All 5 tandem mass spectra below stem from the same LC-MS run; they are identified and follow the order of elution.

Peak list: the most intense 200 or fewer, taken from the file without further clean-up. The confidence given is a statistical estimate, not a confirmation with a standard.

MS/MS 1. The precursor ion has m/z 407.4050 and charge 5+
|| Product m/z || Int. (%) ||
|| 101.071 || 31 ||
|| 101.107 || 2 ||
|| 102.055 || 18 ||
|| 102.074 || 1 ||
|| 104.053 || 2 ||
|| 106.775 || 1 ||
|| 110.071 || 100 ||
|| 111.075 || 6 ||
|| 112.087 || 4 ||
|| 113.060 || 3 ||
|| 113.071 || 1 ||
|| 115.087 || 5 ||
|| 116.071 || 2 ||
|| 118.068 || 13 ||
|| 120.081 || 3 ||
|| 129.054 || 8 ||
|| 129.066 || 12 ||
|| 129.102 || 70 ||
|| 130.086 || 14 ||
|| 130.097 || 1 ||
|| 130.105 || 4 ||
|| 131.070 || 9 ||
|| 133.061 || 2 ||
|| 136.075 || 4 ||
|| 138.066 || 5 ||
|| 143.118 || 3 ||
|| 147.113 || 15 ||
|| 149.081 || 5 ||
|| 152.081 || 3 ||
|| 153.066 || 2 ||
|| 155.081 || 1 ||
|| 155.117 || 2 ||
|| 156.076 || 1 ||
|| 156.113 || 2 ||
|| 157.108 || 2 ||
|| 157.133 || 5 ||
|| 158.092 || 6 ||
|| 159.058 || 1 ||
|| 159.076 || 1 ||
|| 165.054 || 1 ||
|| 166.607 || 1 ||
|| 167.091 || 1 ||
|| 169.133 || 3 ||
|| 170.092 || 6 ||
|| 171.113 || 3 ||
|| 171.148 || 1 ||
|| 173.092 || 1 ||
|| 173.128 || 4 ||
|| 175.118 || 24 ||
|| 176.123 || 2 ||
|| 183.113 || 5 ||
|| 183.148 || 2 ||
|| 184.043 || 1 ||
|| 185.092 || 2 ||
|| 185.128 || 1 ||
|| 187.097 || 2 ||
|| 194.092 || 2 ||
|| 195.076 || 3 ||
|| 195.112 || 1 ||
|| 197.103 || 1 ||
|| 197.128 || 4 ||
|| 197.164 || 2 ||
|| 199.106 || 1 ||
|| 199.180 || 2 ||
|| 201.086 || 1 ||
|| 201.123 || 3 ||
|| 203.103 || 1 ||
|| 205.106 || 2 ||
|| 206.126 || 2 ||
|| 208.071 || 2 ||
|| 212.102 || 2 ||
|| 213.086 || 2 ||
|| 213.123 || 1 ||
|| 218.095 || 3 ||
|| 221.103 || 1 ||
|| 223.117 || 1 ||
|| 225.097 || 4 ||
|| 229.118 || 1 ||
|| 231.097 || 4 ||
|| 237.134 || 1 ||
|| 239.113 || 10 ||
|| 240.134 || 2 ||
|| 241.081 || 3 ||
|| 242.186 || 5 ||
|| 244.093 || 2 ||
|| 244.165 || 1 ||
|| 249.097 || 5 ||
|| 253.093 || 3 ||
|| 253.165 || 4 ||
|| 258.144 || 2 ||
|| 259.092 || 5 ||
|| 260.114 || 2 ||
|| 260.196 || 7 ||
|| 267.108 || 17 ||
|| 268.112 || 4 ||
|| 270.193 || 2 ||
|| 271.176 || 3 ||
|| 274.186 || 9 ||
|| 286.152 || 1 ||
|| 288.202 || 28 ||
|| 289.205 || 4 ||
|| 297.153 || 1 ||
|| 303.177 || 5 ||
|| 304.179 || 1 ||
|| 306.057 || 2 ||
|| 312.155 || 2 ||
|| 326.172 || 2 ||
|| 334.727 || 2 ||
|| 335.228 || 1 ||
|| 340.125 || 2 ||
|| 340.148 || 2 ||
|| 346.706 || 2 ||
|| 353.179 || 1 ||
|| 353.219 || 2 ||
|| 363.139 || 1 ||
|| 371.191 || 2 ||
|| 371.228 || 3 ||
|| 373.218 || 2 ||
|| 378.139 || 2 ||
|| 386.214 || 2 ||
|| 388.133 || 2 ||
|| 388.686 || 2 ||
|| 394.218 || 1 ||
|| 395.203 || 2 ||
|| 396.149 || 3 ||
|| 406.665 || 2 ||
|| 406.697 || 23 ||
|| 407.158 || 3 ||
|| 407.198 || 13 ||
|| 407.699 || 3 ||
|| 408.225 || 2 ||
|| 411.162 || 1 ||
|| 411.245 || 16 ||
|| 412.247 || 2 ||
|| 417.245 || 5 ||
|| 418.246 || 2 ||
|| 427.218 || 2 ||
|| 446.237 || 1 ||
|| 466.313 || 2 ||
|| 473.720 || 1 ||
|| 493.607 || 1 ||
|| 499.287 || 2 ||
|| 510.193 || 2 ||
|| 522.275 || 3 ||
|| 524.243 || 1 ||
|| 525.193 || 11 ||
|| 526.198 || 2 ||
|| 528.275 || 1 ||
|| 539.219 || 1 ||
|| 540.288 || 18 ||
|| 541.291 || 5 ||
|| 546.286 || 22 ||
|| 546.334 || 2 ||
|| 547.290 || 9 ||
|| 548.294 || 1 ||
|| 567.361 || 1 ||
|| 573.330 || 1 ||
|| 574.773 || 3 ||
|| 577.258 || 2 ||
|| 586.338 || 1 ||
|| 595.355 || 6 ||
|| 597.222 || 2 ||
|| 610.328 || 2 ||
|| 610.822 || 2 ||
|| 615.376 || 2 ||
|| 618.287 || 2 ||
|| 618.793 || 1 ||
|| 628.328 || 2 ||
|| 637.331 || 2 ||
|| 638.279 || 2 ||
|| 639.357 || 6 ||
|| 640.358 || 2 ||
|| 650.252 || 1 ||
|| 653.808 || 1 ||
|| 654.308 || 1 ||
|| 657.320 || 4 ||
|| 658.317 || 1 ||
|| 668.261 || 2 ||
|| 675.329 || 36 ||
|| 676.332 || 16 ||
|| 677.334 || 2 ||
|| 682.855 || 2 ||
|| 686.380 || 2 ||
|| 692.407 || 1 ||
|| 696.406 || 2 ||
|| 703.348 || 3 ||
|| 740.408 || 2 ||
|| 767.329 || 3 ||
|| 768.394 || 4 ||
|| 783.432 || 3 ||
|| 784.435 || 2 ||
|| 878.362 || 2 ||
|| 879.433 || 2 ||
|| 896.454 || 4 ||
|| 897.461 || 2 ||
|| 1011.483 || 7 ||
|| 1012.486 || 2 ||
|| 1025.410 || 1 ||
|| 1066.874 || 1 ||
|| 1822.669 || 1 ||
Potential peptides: {"GALKEEVASHDQEVEHVR": "99%"}
Molecular formula: C85H137N27O31; Calculated monoisotopic mass: 2031.9974 Da; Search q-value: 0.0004; Measured neutral mass: 2031.989 Da
Ion assignments:
m/z 175.118: y1
m/z 274.186: y2
m/z 411.245: y3
m/z 206.126: y3++
m/z 540.288: y4
m/z 639.357: y5
m/z 768.394: y6
m/z 896.454: y7
m/z 1011.483: y8
m/z 574.773: y9++
m/z 618.287: y10++
m/z 653.808: y11++
m/z 703.348: y12++
m/z 129.066: b2
m/z 499.287: b5
m/z 628.328: b6
m/z 157.108: y1-H2O
m/z 158.092: y1-NH3
m/z 394.218: y3-NH3
m/z 522.275: y4-H2O
m/z 879.433: y7-NH3
m/z 353.219: b4-NH3
m/z 101.071: a2
m/z 240.134: int(VAS-H2O)
m/z 258.144: int(VAS)
m/z 340.125: int(SHD)
m/z 371.228: int(LKE)
m/z 395.203: int(VASH)
m/z 411.162: int(ASHD)
m/z 510.193: int(HDQE)
m/z 101.107: Imm-K
m/z 102.055: Imm-E
m/z 110.071: Imm-H
m/z 112.087: Imm-R-NH3
m/z 102.074: a2 iso1
m/z 111.075: Imm-H iso1
m/z 176.123: y1 iso1
m/z 412.247: y3 iso1
m/z 541.291: y4 iso1
m/z 618.793: y10++ iso1
m/z 640.358: y5 iso1
m/z 654.308: y11++ iso1
m/z 897.461: y7 iso1
m/z 1012.486: y8 iso1

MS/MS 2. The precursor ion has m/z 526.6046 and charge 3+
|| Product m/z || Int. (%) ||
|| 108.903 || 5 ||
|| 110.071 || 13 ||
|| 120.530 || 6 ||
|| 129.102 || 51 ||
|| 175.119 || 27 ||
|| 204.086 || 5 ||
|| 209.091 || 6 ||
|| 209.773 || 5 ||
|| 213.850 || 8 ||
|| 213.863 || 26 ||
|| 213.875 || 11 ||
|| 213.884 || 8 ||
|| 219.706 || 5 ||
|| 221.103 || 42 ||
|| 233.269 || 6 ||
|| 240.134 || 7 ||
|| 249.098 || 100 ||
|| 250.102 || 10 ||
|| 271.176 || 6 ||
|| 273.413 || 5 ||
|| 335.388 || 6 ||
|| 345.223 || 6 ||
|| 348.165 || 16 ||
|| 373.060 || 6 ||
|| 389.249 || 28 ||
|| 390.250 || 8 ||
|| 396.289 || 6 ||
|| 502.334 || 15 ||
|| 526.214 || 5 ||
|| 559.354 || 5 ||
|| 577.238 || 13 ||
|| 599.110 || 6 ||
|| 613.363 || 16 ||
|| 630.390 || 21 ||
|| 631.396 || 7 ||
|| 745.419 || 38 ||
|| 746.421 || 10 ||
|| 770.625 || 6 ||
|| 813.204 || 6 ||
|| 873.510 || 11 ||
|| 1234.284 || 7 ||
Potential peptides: {"(pyro)-QHVNDQKDQLTLR": "99%"}
Molecular formula: C66H108N22O23; Calculated monoisotopic mass: 1576.7958 Da; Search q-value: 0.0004; Measured neutral mass: 1576.792 Da
Ion assignments:
m/z 175.119: y1
m/z 389.249: y3
m/z 502.334: y4
m/z 630.390: y5
m/z 745.419: y6
m/z 873.510: y7
m/z 249.098: b2
m/z 348.165: b3
m/z 577.238: b5
m/z 271.176: y2-NH3
m/z 613.363: y5-NH3
m/z 221.103: a2
m/z 110.071: Imm-H
m/z 250.102: b2 iso1
m/z 390.250: y3 iso1
m/z 631.396: y5 iso1
m/z 746.421: y6 iso1

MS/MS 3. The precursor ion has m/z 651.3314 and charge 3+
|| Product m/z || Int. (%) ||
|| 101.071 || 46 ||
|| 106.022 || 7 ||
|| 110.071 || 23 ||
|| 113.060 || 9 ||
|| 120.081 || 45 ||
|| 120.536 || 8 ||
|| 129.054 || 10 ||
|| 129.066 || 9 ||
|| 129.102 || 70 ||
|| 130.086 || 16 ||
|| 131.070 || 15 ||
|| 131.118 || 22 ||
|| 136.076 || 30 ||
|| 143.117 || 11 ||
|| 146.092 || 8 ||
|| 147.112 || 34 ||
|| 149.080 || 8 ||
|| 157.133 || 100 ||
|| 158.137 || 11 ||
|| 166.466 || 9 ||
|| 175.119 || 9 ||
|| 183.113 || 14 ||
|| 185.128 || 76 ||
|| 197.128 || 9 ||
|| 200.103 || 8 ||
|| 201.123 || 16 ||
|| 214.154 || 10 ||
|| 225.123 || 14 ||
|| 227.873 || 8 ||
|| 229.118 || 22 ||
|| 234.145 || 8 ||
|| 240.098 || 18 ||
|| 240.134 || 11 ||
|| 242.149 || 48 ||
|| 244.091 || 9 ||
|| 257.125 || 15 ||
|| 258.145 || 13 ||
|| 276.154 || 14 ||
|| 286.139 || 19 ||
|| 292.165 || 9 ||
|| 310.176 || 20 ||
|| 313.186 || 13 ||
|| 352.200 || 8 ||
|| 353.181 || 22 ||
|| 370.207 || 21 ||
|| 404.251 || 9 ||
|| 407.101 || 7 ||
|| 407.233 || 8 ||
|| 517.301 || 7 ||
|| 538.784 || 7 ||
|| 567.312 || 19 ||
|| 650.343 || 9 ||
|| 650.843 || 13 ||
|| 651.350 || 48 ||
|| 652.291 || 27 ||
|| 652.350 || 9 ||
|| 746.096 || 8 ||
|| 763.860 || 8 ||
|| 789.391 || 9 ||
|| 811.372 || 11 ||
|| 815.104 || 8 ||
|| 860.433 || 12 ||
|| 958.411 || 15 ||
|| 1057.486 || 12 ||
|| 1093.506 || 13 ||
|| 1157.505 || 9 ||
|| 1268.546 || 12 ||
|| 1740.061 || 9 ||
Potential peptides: {"LALQQLQAQM(ox)EDYKEK": "99%"}
Molecular formula: C84H138N22O29S; Calculated monoisotopic mass: 1950.9721 Da; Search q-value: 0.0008; Measured neutral mass: 1950.972 Da
Ion assignments:
m/z 147.112: y1
m/z 276.154: y2
m/z 404.251: y3
m/z 567.312: y4
m/z 811.372: y6
m/z 958.411: y7
m/z 1157.505: y9
m/z 763.860: y12++
m/z 185.128: b2
m/z 129.102: y1-H2O
m/z 130.086: y1-NH3
m/z 258.145: y2-H2O
m/z 1093.506: y9-CH4SO
m/z 1268.546: y10-NH3
m/z 157.133: a2
m/z 313.186: int(ALQ)
m/z 370.207: int(LQQ)
m/z 101.071: Imm-Q
m/z 136.076: Imm-Y
m/z 158.137: a2 iso1

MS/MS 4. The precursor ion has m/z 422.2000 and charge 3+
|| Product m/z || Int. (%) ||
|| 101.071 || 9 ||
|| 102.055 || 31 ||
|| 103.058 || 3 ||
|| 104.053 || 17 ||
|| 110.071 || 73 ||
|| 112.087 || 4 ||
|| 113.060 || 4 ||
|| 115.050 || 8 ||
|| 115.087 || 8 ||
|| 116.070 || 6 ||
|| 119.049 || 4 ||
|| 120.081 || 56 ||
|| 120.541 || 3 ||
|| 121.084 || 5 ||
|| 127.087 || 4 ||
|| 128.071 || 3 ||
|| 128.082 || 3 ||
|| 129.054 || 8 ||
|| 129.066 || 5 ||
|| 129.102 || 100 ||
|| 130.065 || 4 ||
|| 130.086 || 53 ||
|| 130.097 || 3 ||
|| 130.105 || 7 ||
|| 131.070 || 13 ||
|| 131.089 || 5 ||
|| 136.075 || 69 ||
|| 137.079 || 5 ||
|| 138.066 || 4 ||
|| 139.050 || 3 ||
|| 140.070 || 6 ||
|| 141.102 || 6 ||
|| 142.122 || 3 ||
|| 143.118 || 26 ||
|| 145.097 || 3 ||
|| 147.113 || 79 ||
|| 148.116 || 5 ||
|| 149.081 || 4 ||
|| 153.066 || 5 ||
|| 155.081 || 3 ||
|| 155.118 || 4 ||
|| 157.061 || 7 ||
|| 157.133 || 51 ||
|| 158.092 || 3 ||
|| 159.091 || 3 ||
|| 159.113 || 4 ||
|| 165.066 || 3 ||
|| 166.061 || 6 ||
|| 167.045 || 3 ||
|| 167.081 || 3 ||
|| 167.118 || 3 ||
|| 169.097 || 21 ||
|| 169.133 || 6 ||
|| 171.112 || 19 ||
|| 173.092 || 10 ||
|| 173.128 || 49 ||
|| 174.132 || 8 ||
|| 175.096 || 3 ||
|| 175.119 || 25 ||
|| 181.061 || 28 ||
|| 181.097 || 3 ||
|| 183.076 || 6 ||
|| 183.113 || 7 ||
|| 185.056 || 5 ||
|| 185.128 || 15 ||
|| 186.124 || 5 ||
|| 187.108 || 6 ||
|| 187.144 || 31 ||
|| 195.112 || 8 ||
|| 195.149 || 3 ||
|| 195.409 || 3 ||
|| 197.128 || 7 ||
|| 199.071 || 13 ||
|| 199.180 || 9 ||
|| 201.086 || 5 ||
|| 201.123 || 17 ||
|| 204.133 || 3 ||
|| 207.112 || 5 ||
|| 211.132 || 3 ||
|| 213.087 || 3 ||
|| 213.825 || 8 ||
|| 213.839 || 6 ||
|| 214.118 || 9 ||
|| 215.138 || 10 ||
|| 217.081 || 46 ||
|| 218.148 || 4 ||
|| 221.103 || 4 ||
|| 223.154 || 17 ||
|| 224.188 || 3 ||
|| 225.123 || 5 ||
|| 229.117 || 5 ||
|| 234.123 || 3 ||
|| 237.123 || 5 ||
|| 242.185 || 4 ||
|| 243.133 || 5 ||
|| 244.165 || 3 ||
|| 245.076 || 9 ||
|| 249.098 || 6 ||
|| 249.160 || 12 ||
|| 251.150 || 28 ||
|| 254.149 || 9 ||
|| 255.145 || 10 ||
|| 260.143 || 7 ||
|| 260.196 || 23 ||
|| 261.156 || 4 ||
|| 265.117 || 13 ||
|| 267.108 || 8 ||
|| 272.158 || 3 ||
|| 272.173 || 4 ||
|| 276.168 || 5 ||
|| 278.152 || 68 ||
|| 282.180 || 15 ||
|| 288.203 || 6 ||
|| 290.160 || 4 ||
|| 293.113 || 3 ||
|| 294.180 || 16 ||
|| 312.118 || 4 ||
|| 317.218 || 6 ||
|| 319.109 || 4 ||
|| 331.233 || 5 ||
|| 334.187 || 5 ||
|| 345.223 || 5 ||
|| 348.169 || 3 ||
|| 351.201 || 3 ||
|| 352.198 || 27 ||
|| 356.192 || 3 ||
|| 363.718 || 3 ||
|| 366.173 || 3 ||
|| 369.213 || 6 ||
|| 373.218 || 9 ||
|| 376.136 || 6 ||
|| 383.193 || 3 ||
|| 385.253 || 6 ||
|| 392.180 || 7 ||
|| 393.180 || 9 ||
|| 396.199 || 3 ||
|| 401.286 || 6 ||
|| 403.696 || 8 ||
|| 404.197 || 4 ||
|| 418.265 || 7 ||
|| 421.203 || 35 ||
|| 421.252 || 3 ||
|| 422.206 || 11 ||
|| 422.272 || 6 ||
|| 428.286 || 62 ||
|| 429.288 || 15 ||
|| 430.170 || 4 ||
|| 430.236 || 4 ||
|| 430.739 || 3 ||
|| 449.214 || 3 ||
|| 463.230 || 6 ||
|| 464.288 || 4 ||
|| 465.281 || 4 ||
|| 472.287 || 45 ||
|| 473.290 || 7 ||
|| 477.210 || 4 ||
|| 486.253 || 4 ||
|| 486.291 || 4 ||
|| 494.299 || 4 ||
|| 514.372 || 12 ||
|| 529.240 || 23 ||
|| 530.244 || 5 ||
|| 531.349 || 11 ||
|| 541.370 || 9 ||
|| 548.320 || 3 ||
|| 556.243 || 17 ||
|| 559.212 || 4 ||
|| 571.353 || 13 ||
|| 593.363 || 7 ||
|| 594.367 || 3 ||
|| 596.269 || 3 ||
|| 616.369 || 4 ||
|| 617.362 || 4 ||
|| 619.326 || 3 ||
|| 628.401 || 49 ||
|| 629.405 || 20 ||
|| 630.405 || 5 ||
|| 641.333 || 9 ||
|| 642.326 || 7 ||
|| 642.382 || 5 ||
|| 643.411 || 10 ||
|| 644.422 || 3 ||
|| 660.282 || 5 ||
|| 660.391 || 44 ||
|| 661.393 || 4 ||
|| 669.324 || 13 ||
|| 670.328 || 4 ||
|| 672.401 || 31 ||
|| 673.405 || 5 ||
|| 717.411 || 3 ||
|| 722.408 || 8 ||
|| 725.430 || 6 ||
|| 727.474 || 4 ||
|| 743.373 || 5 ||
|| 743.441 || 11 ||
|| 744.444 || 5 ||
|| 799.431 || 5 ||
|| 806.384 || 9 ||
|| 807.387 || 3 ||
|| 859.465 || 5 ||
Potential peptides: {"DETIHIYDMK": "99%"}
Molecular formula: C55H85N13O19S; Calculated monoisotopic mass: 1263.5805 Da; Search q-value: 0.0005; Measured neutral mass: 1263.578 Da
Ion assignments:
m/z 147.113: y1
m/z 278.152: y2
m/z 393.180: y3
m/z 556.243: y4
m/z 669.324: y5
m/z 806.384: y6
m/z 403.696: y6++
m/z 245.076: b2
m/z 596.269: b5
m/z 129.102: y1-H2O
m/z 130.086: y1-NH3
m/z 260.143: y2-H2O
m/z 217.081: a2
m/z 334.187: int(TIH-H2O)
m/z 352.198: int(TIH)
m/z 392.180: int(IYD)
m/z 465.281: int(TIHI)
m/z 529.240: int(HIYD)
m/z 102.055: Imm-E
m/z 104.053: Imm-M
m/z 110.071: Imm-H
m/z 136.075: Imm-Y
m/z 103.058: Imm-E iso1
m/z 137.079: Imm-Y iso1
m/z 148.116: y1 iso1
m/z 404.197: y6++ iso1
m/z 530.244: int(HIYD) iso1
m/z 670.328: y5 iso1
m/z 807.387: y6 iso1
Probably co-isolated: GGVSLPALK/2 at m/z 421.26, with b2 115.050, b3 214.118, y2 260.196, y3 331.233, y4 428.286, y5 541.370, y6 628.401, y7 727.474

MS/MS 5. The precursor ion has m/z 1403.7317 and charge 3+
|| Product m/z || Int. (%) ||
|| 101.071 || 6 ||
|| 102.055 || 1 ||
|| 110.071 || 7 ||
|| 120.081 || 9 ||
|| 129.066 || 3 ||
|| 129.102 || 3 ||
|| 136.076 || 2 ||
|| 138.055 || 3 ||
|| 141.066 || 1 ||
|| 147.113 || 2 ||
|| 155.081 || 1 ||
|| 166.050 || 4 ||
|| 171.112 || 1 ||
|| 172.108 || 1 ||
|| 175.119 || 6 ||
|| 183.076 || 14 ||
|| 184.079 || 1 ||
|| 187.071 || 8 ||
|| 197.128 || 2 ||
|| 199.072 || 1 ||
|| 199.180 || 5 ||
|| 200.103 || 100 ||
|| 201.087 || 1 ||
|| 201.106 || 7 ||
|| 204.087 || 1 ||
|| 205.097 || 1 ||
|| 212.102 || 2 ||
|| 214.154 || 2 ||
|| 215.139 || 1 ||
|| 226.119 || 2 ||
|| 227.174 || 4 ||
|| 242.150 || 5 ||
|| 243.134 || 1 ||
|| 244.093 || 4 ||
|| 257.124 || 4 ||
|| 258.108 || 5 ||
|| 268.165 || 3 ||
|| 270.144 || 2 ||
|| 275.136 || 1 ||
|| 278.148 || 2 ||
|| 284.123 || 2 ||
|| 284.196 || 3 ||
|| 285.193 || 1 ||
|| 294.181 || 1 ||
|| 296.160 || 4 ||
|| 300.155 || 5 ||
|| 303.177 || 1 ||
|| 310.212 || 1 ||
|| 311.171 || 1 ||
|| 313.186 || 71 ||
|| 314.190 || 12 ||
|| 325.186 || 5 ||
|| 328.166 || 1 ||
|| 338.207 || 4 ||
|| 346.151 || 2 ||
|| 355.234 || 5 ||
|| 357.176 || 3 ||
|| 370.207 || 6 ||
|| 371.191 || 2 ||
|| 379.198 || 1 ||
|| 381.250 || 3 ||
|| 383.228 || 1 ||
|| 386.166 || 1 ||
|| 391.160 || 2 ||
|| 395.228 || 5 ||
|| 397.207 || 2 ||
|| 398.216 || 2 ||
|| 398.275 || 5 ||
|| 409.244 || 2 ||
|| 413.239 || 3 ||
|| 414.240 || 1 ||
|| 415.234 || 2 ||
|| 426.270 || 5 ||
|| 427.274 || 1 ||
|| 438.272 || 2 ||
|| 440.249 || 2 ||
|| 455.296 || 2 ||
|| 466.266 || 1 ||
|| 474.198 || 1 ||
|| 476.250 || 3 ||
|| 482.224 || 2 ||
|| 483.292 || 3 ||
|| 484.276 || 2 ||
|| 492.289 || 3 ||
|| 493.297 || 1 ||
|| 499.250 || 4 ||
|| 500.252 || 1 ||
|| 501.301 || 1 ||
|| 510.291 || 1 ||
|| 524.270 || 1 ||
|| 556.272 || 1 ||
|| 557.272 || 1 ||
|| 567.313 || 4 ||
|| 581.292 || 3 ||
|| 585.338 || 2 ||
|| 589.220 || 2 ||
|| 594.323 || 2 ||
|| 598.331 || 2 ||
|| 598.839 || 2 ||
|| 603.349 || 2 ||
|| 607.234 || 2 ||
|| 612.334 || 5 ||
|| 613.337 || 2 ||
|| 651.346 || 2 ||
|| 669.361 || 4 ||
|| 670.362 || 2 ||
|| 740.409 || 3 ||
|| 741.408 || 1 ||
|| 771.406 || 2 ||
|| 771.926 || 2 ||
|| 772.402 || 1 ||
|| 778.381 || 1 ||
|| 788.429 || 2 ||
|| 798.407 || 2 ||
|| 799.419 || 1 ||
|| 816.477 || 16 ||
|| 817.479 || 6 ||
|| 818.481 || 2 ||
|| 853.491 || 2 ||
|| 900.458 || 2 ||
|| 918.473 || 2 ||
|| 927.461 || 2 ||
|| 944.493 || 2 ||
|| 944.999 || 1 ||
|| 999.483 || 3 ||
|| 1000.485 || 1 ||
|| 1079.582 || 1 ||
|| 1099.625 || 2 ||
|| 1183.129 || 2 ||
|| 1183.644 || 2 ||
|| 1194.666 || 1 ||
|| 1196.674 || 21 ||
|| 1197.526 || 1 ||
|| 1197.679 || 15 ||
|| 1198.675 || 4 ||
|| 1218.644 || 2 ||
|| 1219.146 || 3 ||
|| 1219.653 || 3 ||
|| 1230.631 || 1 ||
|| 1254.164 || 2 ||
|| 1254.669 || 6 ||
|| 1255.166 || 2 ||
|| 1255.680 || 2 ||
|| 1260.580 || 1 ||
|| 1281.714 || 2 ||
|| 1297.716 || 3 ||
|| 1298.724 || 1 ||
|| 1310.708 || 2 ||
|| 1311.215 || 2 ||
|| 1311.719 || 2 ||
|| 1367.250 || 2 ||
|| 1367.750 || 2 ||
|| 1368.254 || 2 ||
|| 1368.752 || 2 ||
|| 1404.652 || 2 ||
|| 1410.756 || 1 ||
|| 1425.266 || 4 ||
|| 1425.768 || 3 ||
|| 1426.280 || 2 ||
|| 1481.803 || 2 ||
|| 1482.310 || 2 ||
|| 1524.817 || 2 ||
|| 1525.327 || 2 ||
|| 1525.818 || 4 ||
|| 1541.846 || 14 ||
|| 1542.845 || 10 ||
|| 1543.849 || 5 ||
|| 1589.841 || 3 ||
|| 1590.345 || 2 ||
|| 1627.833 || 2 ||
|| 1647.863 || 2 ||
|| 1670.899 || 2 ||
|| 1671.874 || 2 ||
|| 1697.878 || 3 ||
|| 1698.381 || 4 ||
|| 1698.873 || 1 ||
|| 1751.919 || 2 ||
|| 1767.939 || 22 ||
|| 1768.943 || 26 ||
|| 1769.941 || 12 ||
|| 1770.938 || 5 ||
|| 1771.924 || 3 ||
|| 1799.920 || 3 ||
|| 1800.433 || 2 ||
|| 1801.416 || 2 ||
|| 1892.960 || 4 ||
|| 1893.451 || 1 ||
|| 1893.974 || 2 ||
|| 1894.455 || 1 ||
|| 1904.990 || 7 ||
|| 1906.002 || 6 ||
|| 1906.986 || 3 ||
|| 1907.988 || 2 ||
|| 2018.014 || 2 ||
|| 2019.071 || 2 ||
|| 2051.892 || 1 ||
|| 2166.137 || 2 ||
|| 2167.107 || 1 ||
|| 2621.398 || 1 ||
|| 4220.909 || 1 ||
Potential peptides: {"AQLLGEGFTDESLDLLAASLFLHPEPFTPPSVPQVGFLR": "99%"}
Molecular formula: C196H298N46O57; Calculated monoisotopic mass: 4208.1834 Da; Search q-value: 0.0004; Measured neutral mass: 4208.173 Da
Ion assignments:
m/z 175.119: y1
m/z 492.289: y4
m/z 816.477: y7
m/z 1099.625: y10
m/z 1196.674: y11
m/z 1297.716: y12
m/z 1541.846: y14
m/z 1670.899: y15
m/z 1767.939: y16
m/z 1904.990: y17
m/z 1183.129: y21++
m/z 1218.644: y22++
m/z 1254.164: y23++
m/z 1310.708: y24++
m/z 1367.250: y25++
m/z 1524.817: y28++
m/z 200.103: b2
m/z 313.186: b3
m/z 426.270: b4
m/z 483.292: b5
m/z 612.334: b6
m/z 669.361: b7
m/z 1647.863: b31++
m/z 2018.014: b38++
m/z 944.493: y17-NH3++
m/z 183.076: b2-NH3
m/z 296.160: b3-NH3
m/z 409.244: b4-NH3
m/z 466.266: b5-NH3
m/z 594.323: b6-H2O
m/z 651.346: b7-H2O
m/z 798.407: b8-H2O
m/z 900.458: b9-NH3
m/z 172.108: a2
m/z 285.193: a3
m/z 398.275: a4
m/z 455.296: a5
m/z 171.112: int(LG)
m/z 187.071: int(GE)
m/z 197.128: int(VP)
m/z 199.180: int(LL-CO)
m/z 205.097: int(GF)
m/z 214.154: int(QL-CO)
m/z 226.119: int(PQ)
m/z 227.174: int(LL)
m/z 242.150: int(QL)
m/z 244.093: int(GEG)
m/z 284.196: int(LLG)
m/z 300.155: int(LGE)
m/z 325.186: int(VPQ)
m/z 355.234: int(QLL)
m/z 357.176: int(LGEG)
m/z 391.160: int(GEGF)
m/z 398.216: int(FLH)
m/z 413.239: int(LLGE)
m/z 101.071: Imm-Q
m/z 102.055: Imm-E
m/z 110.071: Imm-H
m/z 120.081: Imm-F
m/z 184.079: b2-NH3 iso1
m/z 201.106: b2 iso1
m/z 314.190: b3 iso1
m/z 414.240: int(LLGE) iso1
m/z 427.274: b4 iso1
m/z 493.297: y4 iso1
m/z 613.337: b6 iso1
m/z 670.362: b7 iso1
m/z 817.479: y7 iso1
m/z 818.481: y7 iso2
m/z 944.999: y17-NH3++ iso1
m/z 1197.679: y11 iso1
m/z 1198.675: y11 iso2
m/z 1219.146: y22++ iso1
m/z 1219.653: y22++ iso2
m/z 1298.724: y12 iso1
m/z 1311.215: y24++ iso1
m/z 1311.719: y24++ iso2
m/z 1367.750: y25++ iso1
m/z 1368.254: y25++ iso2
m/z 1368.752: y25++ iso3
m/z 1525.327: y28++ iso1
m/z 1525.818: y28++ iso2
m/z 1542.845: y14 iso1
m/z 1543.849: y14 iso2
m/z 1768.943: y16 iso1
m/z 1769.941: y16 iso2
m/z 1770.938: y16 iso3
m/z 1906.002: y17 iso1

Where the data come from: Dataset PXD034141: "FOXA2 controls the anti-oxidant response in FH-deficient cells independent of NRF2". The material is from Mus musculus. The proteins had been digested by trypsin. The spectra come from Q Exactive HF, and fragmentation was by HCD.